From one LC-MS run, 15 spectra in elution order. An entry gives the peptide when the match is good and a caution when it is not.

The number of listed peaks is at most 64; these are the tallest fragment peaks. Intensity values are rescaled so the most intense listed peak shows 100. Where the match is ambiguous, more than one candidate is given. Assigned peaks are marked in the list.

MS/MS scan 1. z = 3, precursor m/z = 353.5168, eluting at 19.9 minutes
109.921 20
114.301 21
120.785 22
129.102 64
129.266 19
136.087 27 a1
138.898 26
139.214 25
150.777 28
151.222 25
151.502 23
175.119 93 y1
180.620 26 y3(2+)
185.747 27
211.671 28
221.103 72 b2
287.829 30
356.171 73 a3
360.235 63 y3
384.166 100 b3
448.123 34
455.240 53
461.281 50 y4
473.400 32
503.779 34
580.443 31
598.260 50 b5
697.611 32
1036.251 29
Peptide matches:
1) [Delta:H(2)C(2)]-HGYVDTGKR - moderate, 75%

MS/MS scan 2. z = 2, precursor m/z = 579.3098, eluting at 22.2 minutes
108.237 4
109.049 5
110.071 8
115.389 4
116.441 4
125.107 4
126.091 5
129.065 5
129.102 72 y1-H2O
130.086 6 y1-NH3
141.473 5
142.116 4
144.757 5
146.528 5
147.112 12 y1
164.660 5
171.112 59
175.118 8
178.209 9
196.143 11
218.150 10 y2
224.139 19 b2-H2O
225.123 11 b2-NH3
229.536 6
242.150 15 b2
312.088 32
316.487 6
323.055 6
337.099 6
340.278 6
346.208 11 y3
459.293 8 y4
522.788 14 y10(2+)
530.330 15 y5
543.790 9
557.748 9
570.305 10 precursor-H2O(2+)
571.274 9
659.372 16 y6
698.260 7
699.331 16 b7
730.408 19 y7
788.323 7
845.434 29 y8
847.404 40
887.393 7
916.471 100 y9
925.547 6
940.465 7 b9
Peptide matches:
1) [Acetyl]-AKADAEALQAK - strong, 85%
Modifications: acetylation on the N-terminus
Chemical formula: C49H84N14O18
Precursor mass error: -3.2 ppm
Bonds covered: 10 of 10
Protein match: SprD (sprD, A1E5U4)

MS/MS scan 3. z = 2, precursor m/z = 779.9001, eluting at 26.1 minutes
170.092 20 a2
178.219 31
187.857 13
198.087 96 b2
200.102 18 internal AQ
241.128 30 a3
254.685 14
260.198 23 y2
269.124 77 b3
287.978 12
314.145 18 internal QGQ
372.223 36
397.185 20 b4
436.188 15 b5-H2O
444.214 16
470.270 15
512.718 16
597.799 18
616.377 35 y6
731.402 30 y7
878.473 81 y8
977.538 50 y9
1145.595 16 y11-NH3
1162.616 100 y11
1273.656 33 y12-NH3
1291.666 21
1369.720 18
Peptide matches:
1) [Delta:H(2)C(2)]-NGAQGQVFDGGNKIK - strong, 90%
Modifications: an acetaldehyde adduct on the N-terminus
Precursor mass error: -2.8 ppm
Bonds covered: 8 of 14
Protein match: Aminopeptidase N-like protein peptidase family M1 (Fjoh_3437, A5FEB2)
Location: 132-146

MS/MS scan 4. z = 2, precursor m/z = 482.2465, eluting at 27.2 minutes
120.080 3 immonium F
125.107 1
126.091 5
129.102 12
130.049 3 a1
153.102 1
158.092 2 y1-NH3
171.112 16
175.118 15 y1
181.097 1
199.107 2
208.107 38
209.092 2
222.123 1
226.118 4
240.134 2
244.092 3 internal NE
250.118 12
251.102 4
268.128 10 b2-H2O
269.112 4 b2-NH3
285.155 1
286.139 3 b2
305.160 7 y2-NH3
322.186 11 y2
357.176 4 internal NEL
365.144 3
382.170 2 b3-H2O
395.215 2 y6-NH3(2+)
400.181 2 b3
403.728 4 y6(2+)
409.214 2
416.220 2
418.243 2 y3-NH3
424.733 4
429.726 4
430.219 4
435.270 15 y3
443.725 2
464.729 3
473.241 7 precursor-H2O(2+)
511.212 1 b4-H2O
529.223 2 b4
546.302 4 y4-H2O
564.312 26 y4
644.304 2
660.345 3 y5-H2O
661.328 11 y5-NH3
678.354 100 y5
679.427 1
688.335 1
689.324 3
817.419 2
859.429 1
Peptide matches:
1) [Acetyl]-DKNELFR - strong, 90%
Modifications: acetylation on the N-terminus
Chemical formula: C42H66N12O14
Precursor mass error: -3.8 ppm
Bonds covered: 6 of 6
Protein match: SusC-like TonB-dependent receptor (Fjoh_1560, A5FJN2)
Location: 501-507

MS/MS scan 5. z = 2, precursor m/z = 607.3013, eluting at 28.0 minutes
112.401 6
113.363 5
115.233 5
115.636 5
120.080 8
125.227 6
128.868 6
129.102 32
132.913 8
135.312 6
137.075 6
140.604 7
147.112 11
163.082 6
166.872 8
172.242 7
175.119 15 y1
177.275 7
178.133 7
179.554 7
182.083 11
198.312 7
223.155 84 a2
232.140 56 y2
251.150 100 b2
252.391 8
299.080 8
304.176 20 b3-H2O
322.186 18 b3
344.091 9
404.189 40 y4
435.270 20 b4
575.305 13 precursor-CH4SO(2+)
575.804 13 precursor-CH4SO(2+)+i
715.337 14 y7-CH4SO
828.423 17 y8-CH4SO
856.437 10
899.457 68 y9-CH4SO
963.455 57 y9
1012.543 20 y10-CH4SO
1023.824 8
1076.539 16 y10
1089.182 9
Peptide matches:
1) HLAIIM[Oxidation]DGN[Deamidated]GR - very strong, 99%
Modifications: oxidation on M6 and deamidation on N9
Chemical formula: C50H84N16O17S
Precursor mass error: -3.3 ppm
Bonds covered: 7 of 10
Protein match: Isoprenyl transferase (Fjoh_1691, A5FJ91)
Location: 15-25

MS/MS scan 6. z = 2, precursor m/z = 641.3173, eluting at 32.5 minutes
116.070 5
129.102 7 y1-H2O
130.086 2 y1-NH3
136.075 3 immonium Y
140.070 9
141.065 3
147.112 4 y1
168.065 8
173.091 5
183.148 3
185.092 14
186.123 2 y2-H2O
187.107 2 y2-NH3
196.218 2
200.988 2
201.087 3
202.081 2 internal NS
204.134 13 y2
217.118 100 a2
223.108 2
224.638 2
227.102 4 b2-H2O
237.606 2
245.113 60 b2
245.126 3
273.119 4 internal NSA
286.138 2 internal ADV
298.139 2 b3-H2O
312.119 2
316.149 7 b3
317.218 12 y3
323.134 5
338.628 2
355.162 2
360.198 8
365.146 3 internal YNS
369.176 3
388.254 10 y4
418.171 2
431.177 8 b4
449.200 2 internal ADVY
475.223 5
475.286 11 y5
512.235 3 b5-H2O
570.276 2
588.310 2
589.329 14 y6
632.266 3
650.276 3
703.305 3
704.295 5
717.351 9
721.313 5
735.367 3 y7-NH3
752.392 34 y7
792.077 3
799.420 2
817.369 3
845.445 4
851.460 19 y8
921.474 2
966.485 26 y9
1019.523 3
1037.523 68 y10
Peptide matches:
1) TE[Methyl]ADVYNSALGK - strong, 85%
Modifications: methylation on E2
Chemical formula: C55H88N14O21
Precursor mass error: -3.7 ppm
Bonds covered: 10 of 11
Protein match: GldM (gldM, A5FIT0)
Location: 214-225

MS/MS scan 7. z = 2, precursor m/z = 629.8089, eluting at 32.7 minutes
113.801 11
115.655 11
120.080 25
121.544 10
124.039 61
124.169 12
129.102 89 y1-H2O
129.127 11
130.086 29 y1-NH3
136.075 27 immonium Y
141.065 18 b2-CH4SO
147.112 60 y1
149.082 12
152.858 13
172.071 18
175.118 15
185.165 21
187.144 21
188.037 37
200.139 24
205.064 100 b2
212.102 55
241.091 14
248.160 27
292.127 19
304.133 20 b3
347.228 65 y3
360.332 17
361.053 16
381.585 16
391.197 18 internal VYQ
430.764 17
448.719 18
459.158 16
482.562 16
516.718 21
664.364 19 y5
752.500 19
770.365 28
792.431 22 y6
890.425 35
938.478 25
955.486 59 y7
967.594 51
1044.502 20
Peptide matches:
1) GM[Oxidation]VYQVW[Dioxidation]SLK - strong, 90%
Modifications: oxidation on M2 and dioxidation on W7
Chemical formula: C57H87N13O17S
Precursor mass error: -2.5 ppm
Bonds covered: 6 of 9
Protein match: Anti-sigma K factor RskA C-terminal domain-containing protein (Fjoh_2946, A5FFQ0)
Location: 194-203

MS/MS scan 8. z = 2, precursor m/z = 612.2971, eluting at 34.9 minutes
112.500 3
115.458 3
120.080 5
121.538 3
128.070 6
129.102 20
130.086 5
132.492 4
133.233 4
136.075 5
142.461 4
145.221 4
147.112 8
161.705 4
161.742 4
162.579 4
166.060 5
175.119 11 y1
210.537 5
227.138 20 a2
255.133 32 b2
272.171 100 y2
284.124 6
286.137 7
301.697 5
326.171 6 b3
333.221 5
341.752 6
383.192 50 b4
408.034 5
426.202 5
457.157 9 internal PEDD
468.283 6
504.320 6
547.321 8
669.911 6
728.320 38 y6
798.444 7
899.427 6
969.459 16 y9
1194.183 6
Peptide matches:
1) [Delta:H(2)C(2)]-VEAGIPEDDPR - strong, 90%
Modifications: an acetaldehyde adduct on the N-terminus
Precursor mass error: -2.7 ppm
Bonds covered: 6 of 10
Protein match: Putative K(+)-stimulated pyrophosphate-energized sodium pump (hppA, A5FJW6)
Location: 212-222

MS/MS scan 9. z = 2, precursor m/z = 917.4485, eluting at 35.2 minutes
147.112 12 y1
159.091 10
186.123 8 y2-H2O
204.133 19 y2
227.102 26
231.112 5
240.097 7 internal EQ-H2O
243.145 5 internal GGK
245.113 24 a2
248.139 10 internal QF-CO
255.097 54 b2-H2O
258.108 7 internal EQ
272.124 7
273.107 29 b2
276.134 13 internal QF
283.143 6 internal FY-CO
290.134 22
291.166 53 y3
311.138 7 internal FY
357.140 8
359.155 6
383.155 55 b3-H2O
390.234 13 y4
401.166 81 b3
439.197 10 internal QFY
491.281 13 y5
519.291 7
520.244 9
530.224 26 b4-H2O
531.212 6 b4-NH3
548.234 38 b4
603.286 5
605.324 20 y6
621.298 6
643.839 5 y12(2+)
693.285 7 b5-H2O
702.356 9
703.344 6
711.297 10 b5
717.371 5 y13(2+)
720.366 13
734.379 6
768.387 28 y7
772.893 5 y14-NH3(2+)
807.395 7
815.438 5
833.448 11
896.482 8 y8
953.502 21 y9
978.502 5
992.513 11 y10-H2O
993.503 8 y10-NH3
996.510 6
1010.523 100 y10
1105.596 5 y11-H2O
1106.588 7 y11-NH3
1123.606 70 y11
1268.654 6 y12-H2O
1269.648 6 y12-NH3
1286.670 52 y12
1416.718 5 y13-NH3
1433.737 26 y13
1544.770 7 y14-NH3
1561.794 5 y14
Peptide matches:
1) [Acetyl]-TEQFYLGGKYNTVSGK - strong, 85%
Modifications: acetylation on the N-terminus
Chemical formula: C83H124N20O27
Precursor mass error: -6.6 ppm
Bonds covered: 14 of 15
Protein match: Porin (Fjoh_1779, A5FJ03)
Location: 397-412

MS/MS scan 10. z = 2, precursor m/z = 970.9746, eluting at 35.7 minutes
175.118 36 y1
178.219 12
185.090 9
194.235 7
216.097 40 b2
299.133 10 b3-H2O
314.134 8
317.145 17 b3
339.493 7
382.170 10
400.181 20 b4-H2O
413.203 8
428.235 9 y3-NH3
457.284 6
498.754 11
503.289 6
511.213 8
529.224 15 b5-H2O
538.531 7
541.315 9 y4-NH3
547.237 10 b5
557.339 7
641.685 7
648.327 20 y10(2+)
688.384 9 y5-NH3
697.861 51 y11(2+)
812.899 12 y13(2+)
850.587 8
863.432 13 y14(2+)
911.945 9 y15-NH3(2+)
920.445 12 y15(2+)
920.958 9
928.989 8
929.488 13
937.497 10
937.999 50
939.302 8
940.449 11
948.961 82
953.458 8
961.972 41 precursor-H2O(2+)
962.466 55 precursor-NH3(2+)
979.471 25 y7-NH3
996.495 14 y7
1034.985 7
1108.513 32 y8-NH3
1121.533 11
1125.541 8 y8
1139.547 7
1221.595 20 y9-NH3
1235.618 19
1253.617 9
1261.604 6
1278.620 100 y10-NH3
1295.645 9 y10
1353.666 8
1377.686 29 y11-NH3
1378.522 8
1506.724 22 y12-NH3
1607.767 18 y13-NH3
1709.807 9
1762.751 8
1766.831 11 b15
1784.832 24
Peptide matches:
1) TNTTEVGLEM[Dioxidation]QFLNRR - moderate, 80%

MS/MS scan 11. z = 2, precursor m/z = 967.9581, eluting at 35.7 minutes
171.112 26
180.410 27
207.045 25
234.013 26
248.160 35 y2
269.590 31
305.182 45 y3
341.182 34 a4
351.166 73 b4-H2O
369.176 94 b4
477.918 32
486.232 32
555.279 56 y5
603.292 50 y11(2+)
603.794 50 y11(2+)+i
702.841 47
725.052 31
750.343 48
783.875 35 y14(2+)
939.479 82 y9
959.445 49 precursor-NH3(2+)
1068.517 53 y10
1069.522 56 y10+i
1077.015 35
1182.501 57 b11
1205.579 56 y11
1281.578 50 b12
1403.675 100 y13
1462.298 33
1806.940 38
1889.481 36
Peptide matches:
1) LN[Ammonia-loss]GTYPTHEGEVVSYGTK - moderate, 70%

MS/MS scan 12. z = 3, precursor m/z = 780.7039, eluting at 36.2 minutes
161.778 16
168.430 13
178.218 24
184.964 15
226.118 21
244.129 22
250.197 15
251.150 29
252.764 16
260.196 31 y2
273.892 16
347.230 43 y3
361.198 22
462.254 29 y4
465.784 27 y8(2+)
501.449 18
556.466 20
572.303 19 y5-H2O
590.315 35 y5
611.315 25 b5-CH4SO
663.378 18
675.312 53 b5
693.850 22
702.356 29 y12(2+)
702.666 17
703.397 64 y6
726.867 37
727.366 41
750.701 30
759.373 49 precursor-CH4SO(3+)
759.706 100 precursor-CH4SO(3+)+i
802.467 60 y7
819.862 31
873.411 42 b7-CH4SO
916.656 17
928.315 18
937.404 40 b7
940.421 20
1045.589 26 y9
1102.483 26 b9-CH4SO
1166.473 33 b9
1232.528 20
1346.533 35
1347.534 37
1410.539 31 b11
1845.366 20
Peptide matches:
1) M[Oxidation]RLE[Methyl]DFDNDEDKVIQDSLK - moderate, 75%
2) M[Oxidation]RLED[Methyl]FDNDEDKVIQDSLK - very weak, 10%
Same sequence; the site is what is uncertain.
Protein match: Cytokinin riboside 5'-monophosphate phosphoribohydrolase (Fjoh_4510, A5FBB5)
Location: 1-19

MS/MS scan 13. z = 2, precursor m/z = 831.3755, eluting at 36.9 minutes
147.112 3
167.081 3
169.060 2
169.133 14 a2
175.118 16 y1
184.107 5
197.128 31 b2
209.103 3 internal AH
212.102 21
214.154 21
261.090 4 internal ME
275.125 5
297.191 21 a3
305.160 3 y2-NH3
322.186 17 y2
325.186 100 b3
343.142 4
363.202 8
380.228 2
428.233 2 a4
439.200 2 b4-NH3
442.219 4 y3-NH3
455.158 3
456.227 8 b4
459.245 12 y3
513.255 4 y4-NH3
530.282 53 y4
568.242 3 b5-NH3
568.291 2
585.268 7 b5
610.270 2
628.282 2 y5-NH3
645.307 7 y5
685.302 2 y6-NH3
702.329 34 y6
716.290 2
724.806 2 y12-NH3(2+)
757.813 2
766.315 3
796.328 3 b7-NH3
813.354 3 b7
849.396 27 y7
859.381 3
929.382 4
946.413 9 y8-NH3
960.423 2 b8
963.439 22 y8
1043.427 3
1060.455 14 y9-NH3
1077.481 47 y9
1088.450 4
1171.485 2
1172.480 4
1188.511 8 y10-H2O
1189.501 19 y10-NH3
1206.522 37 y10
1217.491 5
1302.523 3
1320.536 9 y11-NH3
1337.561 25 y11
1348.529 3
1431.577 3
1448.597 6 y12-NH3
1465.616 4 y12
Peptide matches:
1) [Delta:H(2)C(2)]-IGQMENNFGDAHFR - strong, 85%
Modifications: an acetaldehyde adduct on the N-terminus
Precursor mass error: -3.1 ppm
Bonds covered: 12 of 13
Protein match: Porin (Fjoh_1779, A5FJ03)
Location: 168-181

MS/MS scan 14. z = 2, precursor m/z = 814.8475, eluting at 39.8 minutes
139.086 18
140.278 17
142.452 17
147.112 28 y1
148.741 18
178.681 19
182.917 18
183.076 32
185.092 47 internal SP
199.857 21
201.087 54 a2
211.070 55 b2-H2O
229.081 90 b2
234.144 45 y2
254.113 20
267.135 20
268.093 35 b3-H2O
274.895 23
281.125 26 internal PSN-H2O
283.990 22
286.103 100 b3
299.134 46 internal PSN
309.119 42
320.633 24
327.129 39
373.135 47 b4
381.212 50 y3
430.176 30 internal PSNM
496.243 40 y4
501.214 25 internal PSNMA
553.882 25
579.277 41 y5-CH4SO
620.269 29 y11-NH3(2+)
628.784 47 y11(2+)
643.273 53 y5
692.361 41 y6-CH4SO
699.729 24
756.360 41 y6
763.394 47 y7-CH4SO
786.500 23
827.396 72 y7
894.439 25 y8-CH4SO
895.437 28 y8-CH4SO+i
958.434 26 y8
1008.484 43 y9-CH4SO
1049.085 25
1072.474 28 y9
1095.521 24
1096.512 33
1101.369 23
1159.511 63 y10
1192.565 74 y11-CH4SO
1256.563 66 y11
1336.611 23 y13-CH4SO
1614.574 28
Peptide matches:
1) [Acetyl]-ADGSPSNMALM[Oxidation]DFSK - strong, 85%
Modifications: acetylation on the N-terminus and oxidation on M11
Chemical formula: C67H105N17O26S2
Precursor mass error: -3.3 ppm
Bonds covered: 13 of 14
Protein match: Hypothetical lipoprotein (Fjoh_0823, A5FLQ8)
Location: 263-277

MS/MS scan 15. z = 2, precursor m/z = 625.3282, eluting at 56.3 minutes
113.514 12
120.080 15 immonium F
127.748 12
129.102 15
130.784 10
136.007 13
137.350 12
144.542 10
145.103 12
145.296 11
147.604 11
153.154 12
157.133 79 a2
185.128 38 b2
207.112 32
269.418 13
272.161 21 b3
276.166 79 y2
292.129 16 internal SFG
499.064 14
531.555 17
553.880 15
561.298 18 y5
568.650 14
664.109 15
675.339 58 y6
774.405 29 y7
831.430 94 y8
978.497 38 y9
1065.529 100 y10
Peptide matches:
1) AISFGVNAVDTR - very strong, 99%
Modifications: none
Chemical formula: C54H88N16O18
Precursor mass error: -3.5 ppm
Bonds covered: 7 of 11
Protein match: OmpA/MotB domain protein (Fjoh_0697, A5FM39)
Location: 29-40

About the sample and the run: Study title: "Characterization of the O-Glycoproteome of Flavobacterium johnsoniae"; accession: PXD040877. The sample was taken from Flavobacterium johnsoniae UW101. Conditions of this sample: strain: UW101; extract: SDS-PAGE gel bands, trypsin digest. The peptides result from digestion with trypsin. Spectra were acquired on Orbitrap Fusion Lumos.